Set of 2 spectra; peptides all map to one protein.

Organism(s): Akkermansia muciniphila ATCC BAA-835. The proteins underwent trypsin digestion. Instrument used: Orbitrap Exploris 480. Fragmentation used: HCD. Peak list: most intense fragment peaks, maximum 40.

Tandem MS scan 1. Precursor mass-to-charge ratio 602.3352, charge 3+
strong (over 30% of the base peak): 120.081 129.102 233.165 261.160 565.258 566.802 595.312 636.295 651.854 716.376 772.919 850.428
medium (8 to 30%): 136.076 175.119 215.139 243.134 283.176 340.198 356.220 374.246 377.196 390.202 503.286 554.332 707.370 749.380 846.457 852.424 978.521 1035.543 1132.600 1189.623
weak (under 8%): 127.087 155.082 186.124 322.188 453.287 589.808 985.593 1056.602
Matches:
#1 LFIELGPGKTLAGMMAR | very strong, 99%
Peak identities: immonium F 120.081 | internal GP-CO 127.087 | internal GP 155.082 | y1 175.119 | internal GK 186.124 | internal TL 215.139 | a2 233.165 | internal IE 243.134 | b2 261.160 | internal PGK 283.176 | internal GPGK 340.198 | internal IEL 356.220 | b3 374.246 | y3 377.196 | internal FIE 390.202 | b4 503.286 | y5 565.258 | y11²⁺ 566.802 | y12²⁺ 595.312 | y6 636.295 | y13²⁺ 651.854 | y14-H2O²⁺ 707.370 | y14²⁺ 716.376 | y7 749.380 | y15²⁺ 772.919 | y16²⁺ 846.457 | y8 850.428 | y9 978.521 | y10 1035.543 | b10 1056.602 | y11 1132.600 | y12 1189.623

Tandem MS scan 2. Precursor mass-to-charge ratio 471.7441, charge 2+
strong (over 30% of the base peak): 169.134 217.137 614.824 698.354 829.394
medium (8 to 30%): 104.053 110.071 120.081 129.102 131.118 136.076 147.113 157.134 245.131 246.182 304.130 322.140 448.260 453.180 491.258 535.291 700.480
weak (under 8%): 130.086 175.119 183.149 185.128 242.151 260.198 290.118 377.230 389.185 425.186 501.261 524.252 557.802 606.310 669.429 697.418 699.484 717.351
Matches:
#1 LMYSAMVK | very strong, 99%
Peak identities: immonium M 104.053 | y1-H2O 129.102 | y1-NH3 130.086 | immonium Y 136.076 | y1 147.113 | a2 217.137 | b2 245.131 | y2 246.182 | internal SAM 290.118 | internal YSA-H2O 304.130 | internal YSA 322.140 | internal SAMV 389.185 | y4 448.260 | internal MYSA 453.180 | y5 535.291 | y6 698.354 | y7 829.394

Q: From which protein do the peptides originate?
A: Malonyl CoA-acyl carrier protein transacylase (Amuc_1507, B2UL55).

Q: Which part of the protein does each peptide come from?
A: LMYSAMVK (200-207), LFIELGPGKTLAGMMAR (267-283).

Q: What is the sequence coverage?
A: Residue count: 25 covered of 308 total (8%).